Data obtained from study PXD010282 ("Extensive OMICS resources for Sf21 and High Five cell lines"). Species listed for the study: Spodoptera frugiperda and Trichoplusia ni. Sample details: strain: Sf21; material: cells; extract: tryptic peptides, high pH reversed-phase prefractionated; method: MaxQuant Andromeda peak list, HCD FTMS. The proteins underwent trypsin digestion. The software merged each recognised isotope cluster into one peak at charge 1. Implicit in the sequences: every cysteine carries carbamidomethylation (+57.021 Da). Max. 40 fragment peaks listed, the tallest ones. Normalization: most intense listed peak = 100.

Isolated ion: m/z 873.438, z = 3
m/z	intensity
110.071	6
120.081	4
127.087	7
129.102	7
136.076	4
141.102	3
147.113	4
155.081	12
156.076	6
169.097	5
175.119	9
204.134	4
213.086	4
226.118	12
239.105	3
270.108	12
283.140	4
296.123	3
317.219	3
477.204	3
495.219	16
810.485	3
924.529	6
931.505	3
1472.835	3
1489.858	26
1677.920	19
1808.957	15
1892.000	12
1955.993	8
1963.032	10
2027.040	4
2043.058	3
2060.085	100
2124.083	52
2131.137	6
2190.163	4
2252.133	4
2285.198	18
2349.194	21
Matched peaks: y1+ +R = 175.119, y10+ = 924.529, y15+ = 1489.858, y17+ +GM = 1677.920, y18+ +M = 1808.957, y19+ +M[Oxidation] = 1955.993, y20+ +A = 2027.040, y21+ +P = 2124.083, y23+ +GA = 2252.133, y24+ +P = 2349.194, b2+ +GP = 155.081, b3+ +D = 270.108, b6+ +PGA = 495.219, y15-NH3+ = 1472.835, y19-CH4SO+ = 1892.000, y20-CH4SO+ = 1963.032, y21-CH4SO+ = 2060.085, y22-CH4SO+ = 2131.137, y24-CH4SO+ = 2285.198, b6-H2O+ = 477.204, a2+ = 127.087, internal-AP-CO = 141.102, internal-AP = 169.097, internal-PD = 213.086, internal-PGA = 226.118
Candidate: GPDPGAPAM[Oxidation]MGMPAIQRPGLAPATAAR, 55%; GPDPGAPAMM[Oxidation]GMPAIQRPGLAPATAAR, 30%
Precursor neutral mass: 2617.292 Da